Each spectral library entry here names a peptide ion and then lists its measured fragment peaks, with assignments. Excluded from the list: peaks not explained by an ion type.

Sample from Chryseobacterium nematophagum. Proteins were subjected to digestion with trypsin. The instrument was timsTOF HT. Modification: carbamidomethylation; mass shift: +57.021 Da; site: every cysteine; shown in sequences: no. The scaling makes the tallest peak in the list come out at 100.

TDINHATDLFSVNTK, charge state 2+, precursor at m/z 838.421
<peaks>
(362.204 m/z, 1) (y3),
(548.305 m/z, 1) (y5),
(553.272 m/z, 1) (a5),
(581.270 m/z, 2) (b5),
(652.309 m/z, 2) (b6),
(673.840 m/z, 2) (y12++),
(808.457 m/z, 1) (y7),
(868.381 m/z, 1) (b8),
(981.466 m/z, 1) (b9),
(1024.531 m/z, 2) (y9),
(1095.566 m/z, 2) (y10),
(1232.633 m/z, 3) (y11),
(1346.675 m/z, 3) (y12),
(1459.758 m/z, 3) (y13),
(1675.834 m/z, 100) (prec)
</peaks>
Estimated probability: 99%

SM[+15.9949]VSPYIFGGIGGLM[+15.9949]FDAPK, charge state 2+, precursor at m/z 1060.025
<peaks>
(244.165 m/z, 2) (y2),
(334.143 m/z, 6) (b3),
(393.178 m/z, 4) (a4),
(403.165 m/z, 5) (b4-H2O),
(421.176 m/z, 12) (b4),
(681.292 m/z, 9) (b6),
(730.379 m/z, 2) (b7-CH4SO),
(776.380 m/z, 3) (b7-H2O),
(794.376 m/z, 17) (b7),
(837.426 m/z, 3) (y7),
(941.438 m/z, 7) (b8),
(942.985 m/z, 4) (y18++),
(951.456 m/z, 12) (y9),
(998.458 m/z, 5) (b9),
(1055.486 m/z, 2) (b10),
(1121.563 m/z, 5) (y11),
(1168.565 m/z, 4) (b11),
(1178.594 m/z, 13) (y12),
(1325.651 m/z, 5) (y13),
(1634.866 m/z, 3) (y16-CH4SO),
(1698.857 m/z, 24) (y16),
(1785.894 m/z, 8) (y17),
(2119.023 m/z, 100) (prec)
</peaks>
Estimated probability: 99%

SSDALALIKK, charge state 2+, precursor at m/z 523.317
<peaks>
(290.099 m/z, 17) (b3),
(343.127 m/z, 18) (b4-H2O),
(361.134 m/z, 28) (b4),
(371.191 m/z, 8) (internal DALA),
(388.293 m/z, 21) (y3),
(474.218 m/z, 8) (b5),
(501.381 m/z, 17) (y4),
(572.414 m/z, 100) (y5),
(685.499 m/z, 73) (y6),
(756.531 m/z, 64) (y7),
(853.545 m/z, 7) (y8-H2O),
(871.562 m/z, 99) (y8),
(958.597 m/z, 40) (y9),
(1045.629 m/z, 45) (prec)
</peaks>
Estimated probability: 99%

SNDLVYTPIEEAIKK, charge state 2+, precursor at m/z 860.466
<peaks>
(299.100 m/z, 5) (b3-H2O),
(317.109 m/z, 59) (b3),
(402.199 m/z, 23) (a4),
(412.188 m/z, 3) (b4-H2O),
(413.164 m/z, 12) (b4-NH3),
(430.194 m/z, 75) (b4),
(469.227 m/z, 4) (internal PIEE),
(491.248 m/z, 4) (internal DLVY),
(501.269 m/z, 17) (a5),
(529.264 m/z, 59) (b5),
(540.264 m/z, 4) (internal PIEEA),
(588.374 m/z, 7) (y5),
(653.351 m/z, 10) (internal PIEEAI),
(664.334 m/z, 8) (a6),
(674.313 m/z, 9) (b6-H2O),
(692.328 m/z, 23) (b6),
(717.418 m/z, 13) (y6),
(765.376 m/z, 4) (a7),
(775.366 m/z, 6) (b7-H2O),
(793.375 m/z, 10) (b7),
(927.553 m/z, 100) (y8),
(1028.599 m/z, 62) (y9),
(1191.662 m/z, 66) (y10),
(1290.733 m/z, 32) (y11),
(1403.810 m/z, 18) (y12),
(1518.848 m/z, 11) (y13)
</peaks>
Estimated probability: 99%